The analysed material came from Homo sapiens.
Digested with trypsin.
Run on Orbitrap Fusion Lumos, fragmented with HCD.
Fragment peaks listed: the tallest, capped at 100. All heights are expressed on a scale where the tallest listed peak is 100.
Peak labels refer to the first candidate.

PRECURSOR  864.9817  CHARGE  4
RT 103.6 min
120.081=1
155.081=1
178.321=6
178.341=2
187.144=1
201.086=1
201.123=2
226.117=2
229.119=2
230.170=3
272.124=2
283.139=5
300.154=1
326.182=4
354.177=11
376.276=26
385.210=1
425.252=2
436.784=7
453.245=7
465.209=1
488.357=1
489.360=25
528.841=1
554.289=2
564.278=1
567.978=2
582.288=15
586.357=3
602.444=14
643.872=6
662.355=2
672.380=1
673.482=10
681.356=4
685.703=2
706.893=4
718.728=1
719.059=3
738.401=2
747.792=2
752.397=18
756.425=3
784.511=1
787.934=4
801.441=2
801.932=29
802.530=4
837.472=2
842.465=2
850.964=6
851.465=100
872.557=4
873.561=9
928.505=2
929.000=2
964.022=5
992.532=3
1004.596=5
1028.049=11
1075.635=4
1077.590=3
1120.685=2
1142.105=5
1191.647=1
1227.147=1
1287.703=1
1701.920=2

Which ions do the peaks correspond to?
internal-PG (155.081), internal-AE (201.086), internal-ID-CO (201.123), internal-PGA (226.117), internal-ID (229.119), tag ion (230.170), internal-AEA (272.124), internal-PGAG (283.139), internal-N(deam)AI (300.154), internal-PGAGA (354.177), y1 (376.276), internal-AEAL (385.210), b4++ (436.784), internal-PGAGAV (453.245), y2 (489.360), b6++ (528.841), b7++ (586.357), y3 (602.444), b8++ (643.872), b9++ (672.380), y4 (673.482), b10++ (752.397), y5-H2O (784.511), b11++ (801.932), y5 (802.530), b12-H2O++ (842.465), b12++ (851.465), b4 (872.557), y6 (873.561), b14++ (928.505), b14++ isotope (929.000), b15++ (964.022), b16++ (992.532), y7 (1004.596), b17++ (1028.049), y8 (1075.635), b18++ (1077.590), b19++ (1142.105), b20++ (1191.647), b21++ (1227.147), b12 (1701.920)

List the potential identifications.
#1 (tmt)-AVK(tmt)N(deam)AIDDGC(cam)VVPGAGAVEVAMAEALIK(tmt): confident

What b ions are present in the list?
b4, b6, b7, b8, b9, b10, b11, b12, b14, b15, b16, b17, b18, b19, b20 and b21.